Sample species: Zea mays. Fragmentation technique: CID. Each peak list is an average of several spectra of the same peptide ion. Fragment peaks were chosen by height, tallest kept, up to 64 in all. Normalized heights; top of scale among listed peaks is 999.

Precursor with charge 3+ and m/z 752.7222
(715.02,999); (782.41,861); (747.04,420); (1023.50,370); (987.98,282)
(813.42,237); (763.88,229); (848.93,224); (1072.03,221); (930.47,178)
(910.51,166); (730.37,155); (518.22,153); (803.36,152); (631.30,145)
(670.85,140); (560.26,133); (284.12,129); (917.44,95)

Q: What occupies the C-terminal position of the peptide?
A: R (arginine).

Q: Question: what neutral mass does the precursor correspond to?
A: It comes to 2255.145 Da, via (m/z − 1.00728) × 3.

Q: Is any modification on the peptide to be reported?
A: Modifications to report: none.

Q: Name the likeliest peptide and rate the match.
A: LPADYAVWMGEIKPLSYFR [0.99]

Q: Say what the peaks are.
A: 782.41 -> y6, 910.51 -> y7, 670.85 -> y11^2, 763.88 -> y12^2, 813.42 -> y13^2, 848.93 -> y14^2, 930.47 -> y15^2, 987.98 -> y16^2, 1023.50 -> y17^2, 1072.03 -> y18^2, 715.02 -> y18^3, 560.26 -> b5, 631.30 -> b6, 730.37 -> b7, 747.04 -> parent-NH3^3, 284.12 -> int. PAD, 518.22 -> int. PADYA